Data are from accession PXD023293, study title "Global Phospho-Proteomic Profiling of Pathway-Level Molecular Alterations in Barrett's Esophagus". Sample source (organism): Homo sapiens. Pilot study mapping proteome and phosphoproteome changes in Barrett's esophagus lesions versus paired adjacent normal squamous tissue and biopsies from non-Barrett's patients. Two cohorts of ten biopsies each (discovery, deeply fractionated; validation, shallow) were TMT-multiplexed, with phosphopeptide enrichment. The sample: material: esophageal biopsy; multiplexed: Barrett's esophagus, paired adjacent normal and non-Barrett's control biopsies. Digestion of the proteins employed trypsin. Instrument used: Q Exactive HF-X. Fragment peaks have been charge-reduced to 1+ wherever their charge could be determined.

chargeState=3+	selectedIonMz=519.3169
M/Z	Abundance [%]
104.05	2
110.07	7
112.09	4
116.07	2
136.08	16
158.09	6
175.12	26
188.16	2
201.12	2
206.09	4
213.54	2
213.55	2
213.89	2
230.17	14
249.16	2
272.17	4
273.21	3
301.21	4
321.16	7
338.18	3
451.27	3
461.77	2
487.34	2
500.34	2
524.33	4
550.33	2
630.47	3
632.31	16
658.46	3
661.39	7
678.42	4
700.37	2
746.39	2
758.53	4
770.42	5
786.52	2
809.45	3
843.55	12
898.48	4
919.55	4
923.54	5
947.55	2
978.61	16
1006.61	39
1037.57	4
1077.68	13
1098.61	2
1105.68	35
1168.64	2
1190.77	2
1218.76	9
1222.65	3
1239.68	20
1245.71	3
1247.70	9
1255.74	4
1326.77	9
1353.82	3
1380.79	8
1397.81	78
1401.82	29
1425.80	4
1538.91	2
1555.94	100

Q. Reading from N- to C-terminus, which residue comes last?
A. R (arginine).

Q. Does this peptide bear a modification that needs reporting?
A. Yes. Present: a TMT 6/10/11-plex tag on the N-terminus and a TMT 6/10/11-plex tag on K2.

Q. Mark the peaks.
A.
175.12: y1
338.18: y2
451.27: y3
550.33: y4
770.42: y6
898.48: y7
1255.74: y8
301.21: b1
658.46: b2
786.52: b3
843.55: b4
1006.61: b5
1105.68: b6
1218.76: b7
158.09: y1-NH3
321.16: y2-NH3
273.21: a1
630.47: a2
758.53: a3
978.61: a5
1077.68: a6
1190.77: a7
1555.94: p
112.09: immonium R-NH3
136.08: immonium Y
230.17: whole tag

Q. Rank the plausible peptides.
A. [TMT6plex]-AK[TMT6plex]QGYVIYR, almost certain, 99%

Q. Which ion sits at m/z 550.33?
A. m/z 550.33: y4, the last 4 residues (VIYR), charge 1+.

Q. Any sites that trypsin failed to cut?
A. 1 altogether: after K2.

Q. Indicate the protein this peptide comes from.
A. Large ribosomal subunit protein eL15 (RPL15, P61313), residues 55 to 63.